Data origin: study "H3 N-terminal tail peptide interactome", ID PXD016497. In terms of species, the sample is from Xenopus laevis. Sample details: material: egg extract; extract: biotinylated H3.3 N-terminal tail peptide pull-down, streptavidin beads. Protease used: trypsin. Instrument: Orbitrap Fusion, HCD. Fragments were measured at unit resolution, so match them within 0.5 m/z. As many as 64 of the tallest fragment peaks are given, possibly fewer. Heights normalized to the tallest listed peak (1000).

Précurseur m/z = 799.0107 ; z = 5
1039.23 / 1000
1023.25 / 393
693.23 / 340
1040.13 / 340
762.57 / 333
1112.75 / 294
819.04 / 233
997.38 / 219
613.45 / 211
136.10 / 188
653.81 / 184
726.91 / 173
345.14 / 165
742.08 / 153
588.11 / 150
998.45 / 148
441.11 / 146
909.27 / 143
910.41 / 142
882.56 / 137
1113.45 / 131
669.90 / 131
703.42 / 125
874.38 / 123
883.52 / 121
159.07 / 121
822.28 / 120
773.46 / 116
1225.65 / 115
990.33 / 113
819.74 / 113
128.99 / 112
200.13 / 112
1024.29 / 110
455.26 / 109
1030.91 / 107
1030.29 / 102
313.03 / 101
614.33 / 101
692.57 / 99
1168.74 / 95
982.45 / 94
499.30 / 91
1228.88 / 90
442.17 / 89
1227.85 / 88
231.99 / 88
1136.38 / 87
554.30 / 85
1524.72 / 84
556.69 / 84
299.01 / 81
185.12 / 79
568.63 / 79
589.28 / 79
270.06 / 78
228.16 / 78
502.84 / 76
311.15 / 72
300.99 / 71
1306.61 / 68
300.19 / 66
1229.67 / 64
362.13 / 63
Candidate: KEMAQYASNITSVLCQFPSQQIANILDSHAATLNRK
Confidence: 0.99
Molecular formula: C172H280N50O55S2
Monoisotopic mass: 3990.0092 Da
Error: +2.0 ppm
Explained intensity: 58%
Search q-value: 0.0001
Neutral mass: 3990.017 Da
Residues whose order the peaks leave open: K1-Q5, Y6-A7, T11-L14, C15-Q16, P18-I22, A30-K36
Fragment ions: 773.46 -> y7 | 910.41 -> y8 +H | 997.38 -> y9 +S | 499.30 -> y9^2+ | 556.69 -> y10^2+ +D | 613.45 -> y11^2+ +L | 669.90 -> y12^2+ +I | 726.91 -> y13^2+ +N | 762.57 -> y14^2+ +A | 1039.23 -> y19^2+ | 693.23 -> y19^3+ | 1112.75 -> y20^2+ +F | 742.08 -> y20^3+ | 1227.85 -> y22^2+ +CQ | 588.11 -> b5 | 822.28 -> b7 +YA | 909.27 -> b8 +S | 455.26 -> b8^2+ | 1023.25 -> b9 +N | 1136.38 -> b10 +I | 568.63 -> b10^2+ | 128.99 -> y1-H2O | 1306.61 -> b12-H2O | 819.04 -> y15^2+ or y22^3+ | 990.33 -> y18^2+ or y27^3+ | 1225.65 -> y11 or b22-H2O^2+ | 998.45 -> y9 13C | 1024.29 -> b9 13C